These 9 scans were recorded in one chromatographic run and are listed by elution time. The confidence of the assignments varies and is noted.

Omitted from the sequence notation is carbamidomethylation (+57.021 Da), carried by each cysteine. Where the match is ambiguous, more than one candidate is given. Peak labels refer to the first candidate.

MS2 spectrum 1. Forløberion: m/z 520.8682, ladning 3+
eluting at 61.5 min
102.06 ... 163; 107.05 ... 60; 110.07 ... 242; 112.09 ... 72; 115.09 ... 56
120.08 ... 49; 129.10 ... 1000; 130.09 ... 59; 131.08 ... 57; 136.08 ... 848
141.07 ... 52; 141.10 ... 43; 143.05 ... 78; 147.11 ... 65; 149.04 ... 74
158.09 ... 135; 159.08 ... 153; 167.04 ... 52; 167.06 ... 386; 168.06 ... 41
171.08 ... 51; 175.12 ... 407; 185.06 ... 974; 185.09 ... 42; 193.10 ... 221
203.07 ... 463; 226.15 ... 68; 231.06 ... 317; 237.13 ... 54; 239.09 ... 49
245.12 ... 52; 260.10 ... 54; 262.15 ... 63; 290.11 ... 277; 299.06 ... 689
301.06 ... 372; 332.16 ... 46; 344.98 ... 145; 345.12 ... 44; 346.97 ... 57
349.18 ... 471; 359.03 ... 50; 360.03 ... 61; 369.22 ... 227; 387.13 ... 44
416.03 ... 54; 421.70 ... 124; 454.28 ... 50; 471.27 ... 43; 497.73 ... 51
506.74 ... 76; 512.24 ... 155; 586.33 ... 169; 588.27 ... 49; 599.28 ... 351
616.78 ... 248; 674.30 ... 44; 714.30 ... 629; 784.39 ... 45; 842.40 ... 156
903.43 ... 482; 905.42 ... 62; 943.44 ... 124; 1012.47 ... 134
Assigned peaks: 136.08 is imm(Y), 714.30 is y6, 349.18 is y3, 203.07 is a2, 175.12 is y1, 599.28 is y5, 231.06 is b2, 616.78 is y11-H3PO4 2+, 842.40 is y7, 512.24 is y4, 158.09 is y1-NH3, 1012.47 is y9-H3PO4, 421.70 is y7 2+, 943.44 is y8, 506.74 is y9-H3PO4 2+, 112.09 is imm(R-NH3), 262.15 is y2, 245.12 is y2-NH3, 588.27 is y10-H3PO4 2+, 332.16 is y3-NH3
Rank 1: DDGYS(ph)TKDSYSSR (98%)
Theoretical neutral mass: 1559.5777 Da
Precursor error: +3.2 ppm
Cleavages seen: 9 of 12
Order taken from the database: G3-S5

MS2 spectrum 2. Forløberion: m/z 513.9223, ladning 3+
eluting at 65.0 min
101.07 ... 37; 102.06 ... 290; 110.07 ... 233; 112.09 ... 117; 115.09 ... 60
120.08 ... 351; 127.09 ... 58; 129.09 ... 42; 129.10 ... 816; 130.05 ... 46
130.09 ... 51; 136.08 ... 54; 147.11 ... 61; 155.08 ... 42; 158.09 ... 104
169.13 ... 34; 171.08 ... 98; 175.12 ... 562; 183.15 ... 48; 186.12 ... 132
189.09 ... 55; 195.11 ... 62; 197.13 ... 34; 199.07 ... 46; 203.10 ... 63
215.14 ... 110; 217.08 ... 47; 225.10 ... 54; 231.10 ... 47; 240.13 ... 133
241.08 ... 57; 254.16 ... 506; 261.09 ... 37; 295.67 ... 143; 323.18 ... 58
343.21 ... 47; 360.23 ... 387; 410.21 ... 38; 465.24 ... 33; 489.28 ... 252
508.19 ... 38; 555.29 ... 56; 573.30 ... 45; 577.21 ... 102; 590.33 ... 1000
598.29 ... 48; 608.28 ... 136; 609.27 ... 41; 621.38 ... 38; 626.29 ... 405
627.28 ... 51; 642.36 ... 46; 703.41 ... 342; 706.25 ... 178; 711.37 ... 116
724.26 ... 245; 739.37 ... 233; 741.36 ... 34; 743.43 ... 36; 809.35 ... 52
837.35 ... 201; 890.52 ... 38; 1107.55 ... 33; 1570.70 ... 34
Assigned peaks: 590.33 is y5, 175.12 is y1, 254.16 is b2, 626.29 is b6-H3PO4, 360.23 is y3, 703.41 is y6, 102.06 is imm(E), 489.28 is y4, 724.26 is b6, 739.37 is b7-H3PO4, 837.35 is b7, 706.25 is b6-H2O, 295.67 is y5 2+, 186.12 is int. GK, 112.09 is imm(R-NH3), 215.14 is int. IT, 158.09 is y1-NH3, 577.21 is b5-H2O, 203.10 is int. TE-CO, 323.18 is b3-H3PO4, 189.09 is int. SE-CO, 809.35 is a7, 343.21 is y3-NH3, 217.08 is int. SE, 231.10 is int. TE, 199.07 is int. SE-H2O, 573.30 is y5-NH3, 508.19 is b4, 410.21 is b4-H3PO4, 197.13 is int. IT-H2O
Rank 1: RPS(ph)SSEIITEGKR (80%); or RPSS(ph)SEIITEGKR (15%)
The fragments leave the site open.
Protein match: Sentrin-specific protease 7 (SENP7, Q9BQF6)
Taxon: Homo sapiens

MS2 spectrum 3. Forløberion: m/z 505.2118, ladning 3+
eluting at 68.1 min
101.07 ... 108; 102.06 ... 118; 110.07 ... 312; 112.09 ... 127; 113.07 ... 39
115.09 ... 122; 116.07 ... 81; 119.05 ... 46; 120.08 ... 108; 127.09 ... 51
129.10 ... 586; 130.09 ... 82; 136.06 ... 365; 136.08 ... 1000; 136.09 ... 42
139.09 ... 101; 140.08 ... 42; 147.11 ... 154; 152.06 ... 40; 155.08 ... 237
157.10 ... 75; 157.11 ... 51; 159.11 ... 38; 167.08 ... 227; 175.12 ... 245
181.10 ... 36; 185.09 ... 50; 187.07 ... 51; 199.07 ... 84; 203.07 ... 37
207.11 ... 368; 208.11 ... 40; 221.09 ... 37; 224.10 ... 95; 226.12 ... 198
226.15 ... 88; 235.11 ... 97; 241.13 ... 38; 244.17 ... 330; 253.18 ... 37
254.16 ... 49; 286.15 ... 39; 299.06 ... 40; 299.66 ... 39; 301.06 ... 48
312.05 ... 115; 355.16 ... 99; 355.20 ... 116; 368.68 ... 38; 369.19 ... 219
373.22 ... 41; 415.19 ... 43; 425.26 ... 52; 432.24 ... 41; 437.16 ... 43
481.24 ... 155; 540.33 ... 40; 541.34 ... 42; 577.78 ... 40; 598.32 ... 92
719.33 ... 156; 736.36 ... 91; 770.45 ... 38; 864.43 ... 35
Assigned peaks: 136.08 is imm(Y), 129.10 is y1-H2O, 207.11 is a2, 244.17 is y2, 226.12 is int. PGA, 147.11 is y1, 102.06 is imm(E), 355.20 is y3-NH3, 101.07 is imm(Q), 355.16 is int. PEQ, 235.11 is b2, 598.32 is y5, 226.15 is y2-H2O, 130.09 is y1-NH3, 437.16 is b4, 299.66 is y5 2+
Rank 1: YADSPGASS(ph)PEQPK (55%); or YADSPGAS(ph)SPEQPK (30%); or YADS(ph)PGASSPEQPK (5%)
The fragments leave the site open.
Protein match: ETS-related transcription factor Elf-1 (ELF1, P32519)
Taxon: Homo sapiens

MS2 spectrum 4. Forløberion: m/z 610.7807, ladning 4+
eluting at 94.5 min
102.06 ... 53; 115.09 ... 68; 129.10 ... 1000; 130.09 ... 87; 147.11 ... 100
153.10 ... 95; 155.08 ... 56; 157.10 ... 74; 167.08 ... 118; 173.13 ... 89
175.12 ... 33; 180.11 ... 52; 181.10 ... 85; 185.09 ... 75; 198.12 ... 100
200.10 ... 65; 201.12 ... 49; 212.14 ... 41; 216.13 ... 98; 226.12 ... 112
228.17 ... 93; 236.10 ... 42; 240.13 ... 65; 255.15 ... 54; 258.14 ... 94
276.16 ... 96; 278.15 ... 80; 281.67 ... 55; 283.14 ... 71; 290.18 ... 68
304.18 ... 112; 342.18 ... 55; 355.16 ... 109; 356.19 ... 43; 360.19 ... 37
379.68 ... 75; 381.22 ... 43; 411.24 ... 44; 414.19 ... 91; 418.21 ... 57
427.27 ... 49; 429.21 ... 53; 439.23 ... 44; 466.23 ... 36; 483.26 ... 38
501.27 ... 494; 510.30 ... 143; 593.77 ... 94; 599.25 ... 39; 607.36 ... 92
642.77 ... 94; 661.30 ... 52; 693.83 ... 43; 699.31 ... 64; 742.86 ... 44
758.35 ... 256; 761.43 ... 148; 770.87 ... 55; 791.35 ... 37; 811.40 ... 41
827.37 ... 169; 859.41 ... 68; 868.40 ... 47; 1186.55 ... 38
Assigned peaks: 129.10 is y1-H2O, 501.27 is y4, 758.35 is y6, 827.37 is y7-H3PO4, 761.43 is b8-H3PO4, 510.30 is b5-H3PO4, 167.08 is int. PS-H2O, 304.18 is b6-H3PO4 2+, 226.12 is int. PQ, 355.16 is int. PQE, 147.11 is y1, 198.12 is int. PQ-CO, 216.13 is int. SK, 276.16 is y2, 593.77 is y11-H3PO4 2+, 258.14 is y2-H2O, 642.77 is y11 2+, 228.17 is b2, 607.36 is b6-H3PO4, 414.19 is y7-H3PO4 2+, 173.13 is int. SL-CO, 130.09 is y1-NH3, 185.09 is int. PS, 379.68 is y6 2+, 157.10 is int. PS-CO, 859.41 is b8, 200.10 is int. AQ, 699.31 is y12 2+, 155.08 is int. PG, 770.87 is y15-H3PO4 2+, 102.06 is imm(E), 661.30 is y5, 201.12 is int. SL, 427.27 is b4, 868.40 is y16 2+, 693.83 is y13-H3PO4 2+, 381.22 is b8-H3PO4 2+, 599.25 is y10 2+, 1186.55 is y11-H3PO4, 483.26 is y4-H2O, 360.19 is int. SGSK, 791.35 is y14 2+
Rank 1: VKAQT(ph)PPGPSLSGSKS(ph)PCPQEK (98%)
Theoretical neutral mass: 2439.0906 Da
Precursor error: +1.2 ppm
Cleavages seen: 12 of 21
Protein match: Serine/arginine repetitive matrix protein 2 (SRRM2, Q9UQ35)
Taxon: Homo sapiens
Order taken from the database: V1-K2, A3-Q4, T5-P6, P7-G8, P9-S10, G13-S16, P19-Q20

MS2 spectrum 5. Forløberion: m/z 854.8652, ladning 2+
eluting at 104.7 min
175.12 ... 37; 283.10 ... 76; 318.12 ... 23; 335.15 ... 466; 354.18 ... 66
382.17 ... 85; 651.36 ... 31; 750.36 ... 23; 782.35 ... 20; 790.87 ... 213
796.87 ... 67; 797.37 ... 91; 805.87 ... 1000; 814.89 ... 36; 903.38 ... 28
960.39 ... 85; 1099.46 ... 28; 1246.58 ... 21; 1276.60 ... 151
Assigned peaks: 805.87 is parent-H3PO4 2+, 335.15 is y2, 1276.60 is b14-H3PO4, 960.39 is y9, 382.17 is b5-H3PO4, 283.10 is b4-H3PO4, 175.12 is y1, 651.36 is b7-H3PO4, 903.38 is y8, 1099.46 is y10-NH3, 750.36 is y15 2+, 318.12 is y2-NH3
Rank 1: (ac)-S(ph)GGGVIRGPAGNNDCR (90%)
Theoretical neutral mass: 1707.7148 Da
Precursor error: +0.6 ppm
Cleavages seen: 5 of 15
Protein match: Serine/arginine-rich splicing factor 1 (SRSF1, Q07955)
Taxon: Homo sapiens
Order taken from the database: G2-R7, P9-D14

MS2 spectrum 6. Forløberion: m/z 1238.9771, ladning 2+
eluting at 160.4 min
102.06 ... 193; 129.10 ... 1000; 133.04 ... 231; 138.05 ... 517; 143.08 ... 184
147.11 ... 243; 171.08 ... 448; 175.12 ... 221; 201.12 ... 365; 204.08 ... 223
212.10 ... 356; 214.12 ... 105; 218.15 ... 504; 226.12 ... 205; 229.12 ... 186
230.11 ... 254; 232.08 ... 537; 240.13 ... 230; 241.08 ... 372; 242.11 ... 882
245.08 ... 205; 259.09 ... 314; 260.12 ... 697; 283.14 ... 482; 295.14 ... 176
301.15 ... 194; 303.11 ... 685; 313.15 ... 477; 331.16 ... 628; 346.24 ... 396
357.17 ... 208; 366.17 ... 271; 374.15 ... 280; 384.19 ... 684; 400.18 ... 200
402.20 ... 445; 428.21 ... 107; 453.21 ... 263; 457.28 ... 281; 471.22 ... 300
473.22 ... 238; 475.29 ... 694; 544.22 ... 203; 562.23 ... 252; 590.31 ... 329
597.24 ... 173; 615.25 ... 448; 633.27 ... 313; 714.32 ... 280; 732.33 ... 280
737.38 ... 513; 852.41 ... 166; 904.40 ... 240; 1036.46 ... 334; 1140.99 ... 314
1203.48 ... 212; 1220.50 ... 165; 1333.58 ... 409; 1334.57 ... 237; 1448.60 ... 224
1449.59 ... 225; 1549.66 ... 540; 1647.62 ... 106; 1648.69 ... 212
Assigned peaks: 129.10 is y1-H2O, 242.11 is b3-H2O, 260.12 is b3, 475.29 is y4, 303.11 is int. AAC, 384.19 is b5-H2O, 331.16 is b4, 232.08 is int. AC, 737.38 is y6, 218.15 is y2, 313.15 is b4-H2O, 171.08 is b2-H2O, 615.25 is b7-H2O, 402.20 is b5, 346.24 is y3, 201.12 is y2-NH3, 212.10 is int. SAA-H2O, 1036.46 is y9-H3PO4, 590.31 is y5, 633.27 is b7, 457.28 is y4-H2O, 714.32 is b8-H2O, 374.15 is int. AAAC, 732.33 is b8, 230.11 is int. SAA, 562.23 is b6, 147.11 is y1, 133.04 is imm(C(cam)), 1449.59 is y12, 245.08 is int. DE, 544.22 is b6-H2O, 301.15 is int. SAAA, 102.06 is imm(E), 229.12 is int. DL, 143.08 is int. AA, 852.41 is y7, 214.12 is int. AAA
Rank 1: TSAAACAVT(ph)DLSDDS(ph)DFDEKAK (85%); or TSAAACAVTDLS(ph)DDS(ph)DFDEKAK (10%)
The fragments leave the site open.
Theoretical neutral mass: 2475.9390 Da
Precursor error: +0.3 ppm
Cleavages seen: 14 of 21
Protein match: Something about silencing protein 10 (UTP3, Q9NQZ2)
Taxon: Homo sapiens
Order taken from the database: T1-A3, T9-D10, L11-S15

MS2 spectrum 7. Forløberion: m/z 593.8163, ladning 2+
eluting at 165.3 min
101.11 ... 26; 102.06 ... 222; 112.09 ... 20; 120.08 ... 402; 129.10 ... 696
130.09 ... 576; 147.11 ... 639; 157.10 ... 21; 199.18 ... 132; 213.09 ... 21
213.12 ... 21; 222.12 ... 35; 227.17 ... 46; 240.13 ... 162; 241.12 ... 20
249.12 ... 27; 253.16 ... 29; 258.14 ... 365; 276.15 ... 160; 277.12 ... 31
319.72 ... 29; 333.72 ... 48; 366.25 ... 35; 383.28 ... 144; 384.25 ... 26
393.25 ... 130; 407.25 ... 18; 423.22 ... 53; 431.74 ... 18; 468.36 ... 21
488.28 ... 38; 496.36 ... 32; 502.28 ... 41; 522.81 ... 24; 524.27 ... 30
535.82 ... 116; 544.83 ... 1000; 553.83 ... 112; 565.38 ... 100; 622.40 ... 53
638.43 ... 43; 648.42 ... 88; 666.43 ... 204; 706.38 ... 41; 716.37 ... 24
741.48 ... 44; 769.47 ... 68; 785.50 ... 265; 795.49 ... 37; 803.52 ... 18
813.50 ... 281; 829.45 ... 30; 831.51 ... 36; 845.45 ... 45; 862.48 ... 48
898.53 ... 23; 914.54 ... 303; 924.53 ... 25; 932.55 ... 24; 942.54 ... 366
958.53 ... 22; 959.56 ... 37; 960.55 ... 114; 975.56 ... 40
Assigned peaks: 544.83 is parent-H3PO4 2+, 129.10 is y1-H2O, 147.11 is y1, 130.09 is y1-NH3, 120.08 is imm(F), 942.54 is b8-H3PO4, 258.14 is y2-H2O, 813.50 is b7-H3PO4, 102.06 is imm(E), 666.43 is b6-H3PO4, 276.15 is y2, 383.28 is b3, 199.18 is a2, 565.38 is b5-H3PO4, 423.22 is y3, 333.72 is b6-H3PO4 2+, 862.48 is y7-H3PO4, 227.17 is b2, 706.38 is y6-H3PO4, 975.56 is y8-H3PO4, 488.28 is y8-H3PO4 2+, 366.25 is b3-NH3, 496.36 is b4, 277.12 is int. FE, 524.27 is y4, 249.12 is int. TF, 101.11 is imm(K), 468.36 is a4, 112.09 is imm(R-NH3), 431.74 is y7-H3PO4 2+, 407.25 is b7-H3PO4 2+
Rank 1: ILRLS(ph)TFEK (95%)
Theoretical neutral mass: 1185.6159 Da
Precursor error: +1.8 ppm
Cleavages seen: 7 of 8
Protein match: Serine/threonine-protein kinase 10 (STK10, O94804)
Taxon: Homo sapiens
Order taken from the database: none

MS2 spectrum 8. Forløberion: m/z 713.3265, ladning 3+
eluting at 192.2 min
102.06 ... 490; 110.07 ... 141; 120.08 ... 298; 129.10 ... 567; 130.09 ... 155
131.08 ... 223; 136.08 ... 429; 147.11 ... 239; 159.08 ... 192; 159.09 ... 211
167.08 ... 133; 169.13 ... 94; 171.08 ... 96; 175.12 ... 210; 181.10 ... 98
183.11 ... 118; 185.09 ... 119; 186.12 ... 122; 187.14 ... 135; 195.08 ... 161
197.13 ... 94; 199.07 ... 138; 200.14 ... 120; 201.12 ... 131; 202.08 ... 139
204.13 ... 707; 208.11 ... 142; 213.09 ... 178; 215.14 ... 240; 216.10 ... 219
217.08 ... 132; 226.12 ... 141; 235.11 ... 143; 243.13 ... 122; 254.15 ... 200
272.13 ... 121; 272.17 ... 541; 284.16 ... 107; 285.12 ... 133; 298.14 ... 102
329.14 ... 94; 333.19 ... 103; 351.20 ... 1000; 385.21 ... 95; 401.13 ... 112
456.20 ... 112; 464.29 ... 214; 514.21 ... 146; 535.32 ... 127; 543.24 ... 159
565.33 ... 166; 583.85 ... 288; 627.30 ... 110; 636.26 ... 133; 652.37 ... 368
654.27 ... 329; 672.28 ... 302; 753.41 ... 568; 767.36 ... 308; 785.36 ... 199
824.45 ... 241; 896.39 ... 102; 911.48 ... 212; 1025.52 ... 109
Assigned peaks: 351.20 is y3, 204.13 is y2, 753.41 is y7, 129.10 is y1-H2O, 102.06 is imm(E), 652.37 is y6, 672.28 is b7-H3PO4, 120.08 is imm(F), 824.45 is y8, 215.14 is int. TL, 147.11 is y1, 131.08 is a2, 216.10 is int. TN, 464.29 is y4, 911.48 is y9, 254.15 is b3-H2O, 785.36 is b8-H3PO4, 159.08 is b2, 565.33 is y5, 543.24 is b6-H3PO4, 130.09 is y1-NH3, 202.08 is int. NS, 187.14 is int. TL-CO, 201.12 is int. LS, 243.13 is int. EI, 186.12 is y2-H2O, 183.11 is int. LS-H2O, 1025.52 is y10, 333.19 is y3-H2O, 197.13 is int. TL-H2O
Rank 1: GTLSDS(ph)EIETNSATSTIFGK (45%); or GTLS(ph)DSEIETNSATSTIFGK (40%); or GTLSDSEIET(ph)NSATSTIFGK (5%)
The fragments leave the site open.
Protein match: MAP kinase-activating death domain protein (MADD, Q8WXG6)
Taxon: Homo sapiens

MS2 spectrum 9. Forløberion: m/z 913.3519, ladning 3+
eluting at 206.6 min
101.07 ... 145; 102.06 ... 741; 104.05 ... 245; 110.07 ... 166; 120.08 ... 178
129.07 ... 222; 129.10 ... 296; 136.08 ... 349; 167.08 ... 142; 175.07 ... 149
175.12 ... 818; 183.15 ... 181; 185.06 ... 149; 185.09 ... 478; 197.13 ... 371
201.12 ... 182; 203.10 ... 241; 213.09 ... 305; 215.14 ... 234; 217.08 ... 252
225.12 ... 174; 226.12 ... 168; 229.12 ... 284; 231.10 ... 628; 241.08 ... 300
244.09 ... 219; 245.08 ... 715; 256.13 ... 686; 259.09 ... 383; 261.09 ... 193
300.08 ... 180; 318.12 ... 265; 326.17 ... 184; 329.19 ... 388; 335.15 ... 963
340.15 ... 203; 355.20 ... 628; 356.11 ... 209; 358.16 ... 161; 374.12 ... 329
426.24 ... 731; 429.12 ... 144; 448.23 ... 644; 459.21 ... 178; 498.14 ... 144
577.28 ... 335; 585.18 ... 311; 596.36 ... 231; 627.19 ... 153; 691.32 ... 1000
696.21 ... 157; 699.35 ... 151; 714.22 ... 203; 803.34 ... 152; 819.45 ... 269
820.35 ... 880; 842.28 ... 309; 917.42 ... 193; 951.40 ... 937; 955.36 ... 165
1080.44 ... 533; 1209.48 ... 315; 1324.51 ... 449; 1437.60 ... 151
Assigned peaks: 691.32 is y5, 335.15 is y2, 951.40 is y7, 820.35 is y6, 175.12 is y1, 102.06 is imm(E), 448.23 is y3, 1080.44 is y8, 1324.51 is y10, 577.28 is y4, 374.12 is int. DEE, 1209.48 is y9, 318.12 is y2-NH3, 104.05 is imm(M), 244.09 is b3-H3PO4, 356.11 is int. DEE-H2O, 340.15 is int. ELD-H2O, 459.21 is int. TELD, 358.16 is int. ELD, 803.34 is y6-NH3, 1437.60 is y11, 175.07 is b2, 101.07 is imm(Q)
Rank 1: SSS(ph)DDEEQLTELDEEMENEICR (55%); or SSSDDEEQLT(ph)ELDEEMENEICR (35%); or SS(ph)SDDEEQLTELDEEMENEICR (10%)
The fragments leave the site open.
Protein match: Protein SAAL1 (SAAL1, Q96ER3)
Taxon: Homo sapiens

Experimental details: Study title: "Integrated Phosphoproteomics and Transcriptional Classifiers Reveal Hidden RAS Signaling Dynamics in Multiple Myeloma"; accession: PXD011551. The sample was sourced from Homo sapiens. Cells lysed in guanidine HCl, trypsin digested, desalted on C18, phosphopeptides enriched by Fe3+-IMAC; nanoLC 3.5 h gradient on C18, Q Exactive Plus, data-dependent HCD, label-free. Recorded for this sample: health: multiple myeloma; strain: AMO-1; extract: phosphopeptide enrichment (Fe3+-IMAC). The peptides come from proteins digested with trypsin. Spectra were recorded on Q Exactive Plus using HCD fragmentation.